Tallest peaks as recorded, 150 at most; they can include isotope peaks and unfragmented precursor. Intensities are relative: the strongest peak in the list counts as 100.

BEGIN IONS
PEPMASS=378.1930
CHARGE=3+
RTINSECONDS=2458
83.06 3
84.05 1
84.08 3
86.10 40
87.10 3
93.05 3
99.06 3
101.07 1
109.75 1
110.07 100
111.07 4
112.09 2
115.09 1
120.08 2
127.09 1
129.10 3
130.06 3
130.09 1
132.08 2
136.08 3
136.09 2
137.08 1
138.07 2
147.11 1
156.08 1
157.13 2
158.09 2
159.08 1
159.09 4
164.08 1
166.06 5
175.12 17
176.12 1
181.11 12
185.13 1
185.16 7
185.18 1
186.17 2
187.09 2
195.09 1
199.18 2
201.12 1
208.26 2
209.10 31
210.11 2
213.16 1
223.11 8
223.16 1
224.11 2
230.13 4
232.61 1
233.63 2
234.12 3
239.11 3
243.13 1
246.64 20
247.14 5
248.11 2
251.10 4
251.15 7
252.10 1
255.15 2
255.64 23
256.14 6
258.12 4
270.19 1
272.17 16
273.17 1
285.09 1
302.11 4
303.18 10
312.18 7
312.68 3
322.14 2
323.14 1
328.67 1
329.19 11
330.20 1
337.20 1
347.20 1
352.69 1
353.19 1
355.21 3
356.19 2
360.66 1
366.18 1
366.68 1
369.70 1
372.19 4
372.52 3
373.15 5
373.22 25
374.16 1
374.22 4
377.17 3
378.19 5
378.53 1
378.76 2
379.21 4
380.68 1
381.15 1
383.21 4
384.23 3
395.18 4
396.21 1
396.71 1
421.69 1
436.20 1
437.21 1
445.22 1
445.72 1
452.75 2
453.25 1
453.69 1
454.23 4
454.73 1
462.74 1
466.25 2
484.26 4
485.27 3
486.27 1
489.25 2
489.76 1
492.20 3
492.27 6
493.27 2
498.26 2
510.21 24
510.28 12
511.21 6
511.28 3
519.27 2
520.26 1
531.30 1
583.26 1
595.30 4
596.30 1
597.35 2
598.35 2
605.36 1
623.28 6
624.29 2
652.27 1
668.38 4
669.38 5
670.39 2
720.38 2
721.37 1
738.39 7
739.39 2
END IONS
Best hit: HAWDIHTPR
Assignment confidence: firm
Monoisotopic mass: 1131.5574 Da | Explained intensity: 71% | Cleavages seen: 8 of 8 | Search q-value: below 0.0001 | Protein match: DNTP-hexose glycosyl transferase (RAM_03265, A0A9R0NR83) | Location: 156-164
Ion assignments:
* 86.10 = immonium L/I
* 87.10 = immonium L/I isotope
* 110.07 = immonium H
* 111.07 = immonium H isotope
* 112.09 = immonium R-NH3
* 158.09 = y1-NH3
* 159.09 = immonium W
* 175.12 = y1
* 176.12 = y1 isotope
* 181.11 = a2
* 209.10 = b2
* 210.11 = b2 isotope
* 223.16 = internal IH-CO
* 230.13 = internal AW-CO
* 239.11 = internal HT
* 246.64 = y4-H2O++
* 247.14 = y4-H2O++ isotope
* 251.15 = internal IH
* 255.15 = y2-NH3
* 255.64 = y4++
* 256.14 = y4++ isotope
* 258.12 = internal AW
* 272.17 = y2
* 273.17 = y2 isotope
* 302.11 = internal WD
* 303.18 = y5-H2O++
* 312.18 = y5++
* 312.68 = y5++ isotope
* 355.21 = y3-H2O
* 356.19 = y3-NH3
* 366.18 = internal DIH
* 369.70 = y6++
* 372.19 = prec-H2O+++
* 372.52 = prec-H2O+++ isotope
* 373.15 = internal AWD
* 373.22 = y3
* 374.22 = y3 isotope
* 380.68 = b6++
* 395.18 = b3
* 462.74 = y7++
* 489.25 = y8-H2O++
* 489.76 = y8-H2O++ isotope
* 492.20 = b4-H2O
* 492.27 = y4-H2O
* 493.27 = y4-H2O isotope
* 498.26 = y8++
* 510.21 = b4
* 510.28 = y4
* 511.21 = b4 isotope
* 511.28 = y4 isotope
* 720.38 = y6-H2O
* 738.39 = y6
* 739.39 = y6 isotope

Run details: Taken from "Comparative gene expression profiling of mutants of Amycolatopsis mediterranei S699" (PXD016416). organism=Amycolatopsis mediterranei S699. Protease: trypsin. The peptides were measured on Q Exactive.